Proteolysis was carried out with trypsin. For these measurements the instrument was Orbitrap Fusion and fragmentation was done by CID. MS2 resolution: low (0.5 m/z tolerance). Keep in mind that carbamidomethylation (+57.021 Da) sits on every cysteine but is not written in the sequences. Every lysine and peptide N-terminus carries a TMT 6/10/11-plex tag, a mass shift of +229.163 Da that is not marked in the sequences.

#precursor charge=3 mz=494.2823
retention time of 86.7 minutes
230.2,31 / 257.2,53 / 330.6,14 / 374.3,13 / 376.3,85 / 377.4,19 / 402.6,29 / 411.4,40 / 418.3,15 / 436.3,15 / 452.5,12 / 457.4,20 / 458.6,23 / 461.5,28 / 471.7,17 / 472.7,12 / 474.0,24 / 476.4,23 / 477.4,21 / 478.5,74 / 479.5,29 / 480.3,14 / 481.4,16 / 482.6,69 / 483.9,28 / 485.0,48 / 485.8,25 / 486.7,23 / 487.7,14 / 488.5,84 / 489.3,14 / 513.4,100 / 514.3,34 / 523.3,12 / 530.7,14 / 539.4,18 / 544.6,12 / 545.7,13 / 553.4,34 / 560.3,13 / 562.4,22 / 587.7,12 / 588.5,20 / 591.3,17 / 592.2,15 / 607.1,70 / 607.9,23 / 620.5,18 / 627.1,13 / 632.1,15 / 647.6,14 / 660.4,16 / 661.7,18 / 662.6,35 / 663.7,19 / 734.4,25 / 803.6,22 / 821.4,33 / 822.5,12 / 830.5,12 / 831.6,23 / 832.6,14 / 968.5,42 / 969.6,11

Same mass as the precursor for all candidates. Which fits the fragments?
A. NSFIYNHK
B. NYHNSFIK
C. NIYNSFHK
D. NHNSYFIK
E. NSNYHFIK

NIYNSFHK, labeled C.

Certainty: 0.99
Labelled peaks:
ion	m/z
y1	376.3
y2	513.4
y2²⁺	257.2
y3	660.4
y4²⁺	374.3
b3	620.5
b4	734.4
b5	821.4
b5²⁺	411.4
b6	968.5
b6²⁺	485.0
b7²⁺	553.4
prec-H2O³⁺	488.5
y1 M+1	377.4
y2 M+1	514.3
b5 M+1	822.5
b6 M+1	969.6